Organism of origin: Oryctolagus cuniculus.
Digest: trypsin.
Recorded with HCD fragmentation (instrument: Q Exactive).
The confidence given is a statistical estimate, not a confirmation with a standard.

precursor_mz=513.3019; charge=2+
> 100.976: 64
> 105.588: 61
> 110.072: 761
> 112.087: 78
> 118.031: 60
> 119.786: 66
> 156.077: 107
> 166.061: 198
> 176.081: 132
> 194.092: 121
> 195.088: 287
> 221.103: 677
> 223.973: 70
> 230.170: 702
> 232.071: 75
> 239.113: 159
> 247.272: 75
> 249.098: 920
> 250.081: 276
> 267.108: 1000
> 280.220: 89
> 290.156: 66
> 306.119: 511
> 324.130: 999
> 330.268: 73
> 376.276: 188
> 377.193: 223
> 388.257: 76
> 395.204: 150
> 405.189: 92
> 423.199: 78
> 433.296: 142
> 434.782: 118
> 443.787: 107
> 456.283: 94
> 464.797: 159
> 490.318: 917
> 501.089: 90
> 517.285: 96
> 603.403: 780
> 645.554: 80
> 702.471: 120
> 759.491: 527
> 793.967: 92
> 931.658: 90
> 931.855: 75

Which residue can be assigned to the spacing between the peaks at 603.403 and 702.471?
Taking the difference yields 99.068, in agreement with valine (V), residue mass 99.068.

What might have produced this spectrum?
EHGVLGGK[+229.1629] (confidence 99%)

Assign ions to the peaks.
110.072 -> imm. H; 195.088 -> internal HG; 230.170 -> intact tag; 239.113 -> a2; 249.098 -> b2-H2O; 267.108 -> b2; 306.119 -> b3-H2O; 324.130 -> b3; 376.276 -> y1; 395.204 -> a4; 405.189 -> b4-H2O; 423.199 -> b4; 433.296 -> y2; 490.318 -> y3; 603.403 -> y4; 702.471 -> y5; 759.491 -> y6

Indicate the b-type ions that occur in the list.
b2, b3 and b4.

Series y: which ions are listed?
y1, y2, y3, y4, y5 and y6.

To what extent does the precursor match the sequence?
Since the calculated m/z is 513.3007, the error works out to +2.4 ppm.

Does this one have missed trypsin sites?
Missed sites: 0.